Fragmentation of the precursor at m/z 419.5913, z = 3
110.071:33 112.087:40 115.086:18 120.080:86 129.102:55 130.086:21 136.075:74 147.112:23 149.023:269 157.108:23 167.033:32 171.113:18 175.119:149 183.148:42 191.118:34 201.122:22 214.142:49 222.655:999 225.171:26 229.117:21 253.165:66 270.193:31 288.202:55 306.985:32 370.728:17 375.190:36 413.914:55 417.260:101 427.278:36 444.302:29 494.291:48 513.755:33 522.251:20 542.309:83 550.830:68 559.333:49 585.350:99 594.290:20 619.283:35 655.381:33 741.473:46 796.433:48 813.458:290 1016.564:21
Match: RIFPAIDIRR
Est. probability: 99%
PTMs: none
Formula: C57H97N19O13
Theoretical neutral mass: 1255.7513 Da
Intensity explained: 72%
From protein: Transcription termination factor Rho (rho, A0ABM5M231)
Species: Bacillus atrophaeus
Residues the ladder does not order: P4-A5, I8-R9
Fragment ions: 222.655 (y3^2+) | 813.458 (b7) | 175.119 (y1) | 417.260 (b3) | 585.350 (b5) | 120.080 (imm(F)) | 542.309 (y4-17) | 550.830 (y9^2+) | 253.165 (b2-17) | 413.914 (p-17^3+) | 559.333 (y4) | 214.142 (y3-17^2+) | 494.291 (y8^2+) | 796.433 (b7-17) | 112.087 (imm(R-17)) | 427.278 (y3-17) | 655.381 (y5-17) | 270.193 (b2) | 444.302 (y3) | 157.108 (y1-18) | 201.122 (internal ID-28) | 229.117 (internal ID)

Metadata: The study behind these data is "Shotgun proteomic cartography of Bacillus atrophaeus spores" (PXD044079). Species of origin: Bacillus atrophaeus ATCC 9372. Conditions of this sample: strain: ATCC 9372; material: spores; extract: SDS-PAGE single band, trypsin digest. Protease: trypsin. The instrument was Q Exactive HF.